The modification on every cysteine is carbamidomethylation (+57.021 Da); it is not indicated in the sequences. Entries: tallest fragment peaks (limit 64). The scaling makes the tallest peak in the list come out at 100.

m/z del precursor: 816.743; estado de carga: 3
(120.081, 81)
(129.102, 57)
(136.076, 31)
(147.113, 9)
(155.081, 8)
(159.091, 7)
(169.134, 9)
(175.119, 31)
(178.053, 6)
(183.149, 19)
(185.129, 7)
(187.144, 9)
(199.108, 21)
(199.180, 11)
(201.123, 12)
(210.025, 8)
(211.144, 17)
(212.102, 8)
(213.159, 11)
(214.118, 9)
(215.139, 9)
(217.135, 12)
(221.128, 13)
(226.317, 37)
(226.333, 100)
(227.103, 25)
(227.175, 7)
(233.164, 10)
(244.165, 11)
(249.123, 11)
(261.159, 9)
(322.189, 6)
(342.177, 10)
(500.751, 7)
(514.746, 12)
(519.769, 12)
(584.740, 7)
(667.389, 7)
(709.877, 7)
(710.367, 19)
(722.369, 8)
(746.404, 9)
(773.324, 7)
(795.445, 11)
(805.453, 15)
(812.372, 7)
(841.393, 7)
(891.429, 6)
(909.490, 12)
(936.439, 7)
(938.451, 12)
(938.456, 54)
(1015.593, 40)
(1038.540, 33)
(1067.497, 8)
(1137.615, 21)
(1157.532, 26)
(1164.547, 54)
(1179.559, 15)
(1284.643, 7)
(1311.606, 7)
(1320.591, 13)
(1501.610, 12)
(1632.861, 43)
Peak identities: y_1 +R (175.119), y_5 (710.367), y_6 +M (841.393), y_7 +P (938.456), y_8 +E (1067.497), y_9 +P (1164.547), y_10 +F (1311.606), y_14 2+ (891.429), b_2 +IL (227.175), b_6 (667.389), b_7 +Q (795.445), b_8 +N (909.490), b_9 +E (1038.540), b_9 2+ (519.769), b_10 +V (1137.615), a_2 (199.180), imm(F) (120.081), imm(W) (159.091)
Peptide candidates:
1. ILVHGFQNEVFPEPMFTWTR 99%
Intensity explained: 34%
Bonds covered: 12 of 19
From protein: Immunoglobulin superfamily member 21 (Igsf21, M0RAS4)

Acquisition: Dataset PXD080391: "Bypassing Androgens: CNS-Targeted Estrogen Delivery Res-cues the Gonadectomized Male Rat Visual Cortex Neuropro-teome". The sample material stems from Rattus norvegicus. The sample: strain: Brown Norway; material: visual cortex; treatment: orchiectomy. Proteins were digested with trypsin. Mass spectrometer: Orbitrap Exploris 480.